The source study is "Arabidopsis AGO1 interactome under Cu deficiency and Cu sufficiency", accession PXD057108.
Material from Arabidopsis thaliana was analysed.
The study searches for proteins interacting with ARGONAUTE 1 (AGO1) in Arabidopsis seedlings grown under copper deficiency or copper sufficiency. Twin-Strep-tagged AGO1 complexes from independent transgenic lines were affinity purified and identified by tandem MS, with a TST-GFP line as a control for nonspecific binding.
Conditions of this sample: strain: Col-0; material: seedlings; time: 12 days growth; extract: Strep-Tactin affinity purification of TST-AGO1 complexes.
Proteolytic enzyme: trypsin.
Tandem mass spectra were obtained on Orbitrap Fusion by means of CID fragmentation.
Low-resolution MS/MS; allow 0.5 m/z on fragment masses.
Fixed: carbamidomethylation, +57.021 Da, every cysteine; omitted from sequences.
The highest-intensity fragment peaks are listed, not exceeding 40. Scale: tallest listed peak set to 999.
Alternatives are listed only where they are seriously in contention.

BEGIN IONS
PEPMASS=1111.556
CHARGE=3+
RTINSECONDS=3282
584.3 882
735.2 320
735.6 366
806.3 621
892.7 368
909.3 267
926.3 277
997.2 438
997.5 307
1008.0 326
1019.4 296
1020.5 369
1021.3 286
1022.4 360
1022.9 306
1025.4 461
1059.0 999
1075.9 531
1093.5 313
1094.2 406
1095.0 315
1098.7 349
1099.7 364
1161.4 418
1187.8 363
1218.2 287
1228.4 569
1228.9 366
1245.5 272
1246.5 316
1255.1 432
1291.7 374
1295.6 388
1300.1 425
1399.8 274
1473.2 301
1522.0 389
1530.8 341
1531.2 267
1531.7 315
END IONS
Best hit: GMNGSAPVKPLNQSALYGNSALGGGLAAGYQDPR at M+1 - low, 50%; GMN(+0.98)GSAPVKPLNQSALYGNSALGGGLAAGYQDPR - very low, 5%
The 1 Da shift has two readings: isotope or deamidation.
Measured neutral mass: 3331.646 Da (M+1 peak)
Ion assignments (first sequence): y7 at 806.3; b26^2+ at 1228.4; y12 at 1161.4; b32^2+ at 1530.8; y6 at 735.2; b31^2+ at 1473.2; y21^2+ at 1019.4; y25^2+ at 1245.5